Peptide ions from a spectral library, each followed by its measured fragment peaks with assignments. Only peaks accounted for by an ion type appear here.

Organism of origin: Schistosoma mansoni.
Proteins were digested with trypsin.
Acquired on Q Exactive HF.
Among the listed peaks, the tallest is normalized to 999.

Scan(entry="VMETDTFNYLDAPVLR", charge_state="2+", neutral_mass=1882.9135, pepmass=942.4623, mz=[175.12, 197.13, 203.12, 231.11, 484.32, 555.36, 670.39, 783.47, 946.53, 1060.58, 1207.64, 1308.69, 1423.72, 1524.76], int=[120, 64, 281, 106, 160, 999, 278, 275, 182, 634, 413, 361, 157, 197], assignment=["y1", "int PV", "a2", "b2", "y4", "y5", "y6", "y7", "y8", "y9", "y10", "y11", "y12", "y13"])
ID confidence: 99%

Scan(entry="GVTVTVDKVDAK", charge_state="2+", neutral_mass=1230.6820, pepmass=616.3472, mz=[129.10, 147.11, 157.10, 187.11, 201.12, 215.10, 218.15, 240.13, 244.13, 258.14, 333.18, 339.20, 343.20, 432.25, 444.25, 543.31, 560.34, 658.34, 675.37, 774.43, 875.48, 974.55, 1014.54, 1075.60], int=[787, 171, 253, 47, 183, 40, 281, 336, 99, 252, 106, 48, 41, 72, 40, 52, 187, 242, 238, 290, 999, 185, 65, 233], assignment=["a2", "y1", "b2", "int VD-CO", "y2-NH3", "int VD", "y2", "b3-H2O", "int DK", "b3", "y3", "b4-H2O", "int VDK", "y4", "int TVDK", "y5-NH3", "y5", "y6-NH3", "y6", "y7", "y8", "y9", "b10", "y10"])
ID confidence: 99%

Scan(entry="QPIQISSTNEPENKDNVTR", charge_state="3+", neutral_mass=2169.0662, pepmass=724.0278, mz=[175.12, 199.11, 208.11, 209.09, 214.15, 216.10, 226.08, 226.12, 227.10, 242.15, 244.09, 276.17, 322.18, 339.20, 341.15, 345.14, 390.16, 449.25, 450.23, 469.24, 489.28, 536.77, 562.33, 604.30, 649.36, 732.40, 736.39, 752.35, 795.87, 837.45, 846.44, 852.41, 951.49, 975.48, 1054.53, 1055.51, 1072.54, 1080.53, 1201.58, 1315.62, 1316.63], int=[117, 49, 99, 94, 22, 26, 20, 17, 28, 195, 37, 47, 30, 140, 14, 32, 14, 34, 137, 16, 196, 93, 35, 208, 37, 67, 20, 15, 18, 42, 216, 21, 141, 101, 22, 70, 999, 201, 57, 31, 32], assignment=["y1", "int EP-CO", "b2-H2O", "b2-NH3", "int IQ-CO", "int TN", "int NE-H2O", "b2", "int EP", "int IQ", "int NE", "y2", "b3-NH3", "b3", "int NEP", "int TNE", "int SSTN", "b4-H2O", "b4-NH3", "int PENK", "y4", "y9^2", "b5-H2O", "y5", "b6-H2O", "y6", "b7-H2O", "y13^2", "y14^2", "b8-H2O", "y7", "y15^2", "b9-H2O", "y8", "y9-H2O", "y9-NH3", "y9", "b10-H2O", "y10", "y11", "y11 isotope"])
ID confidence: 99%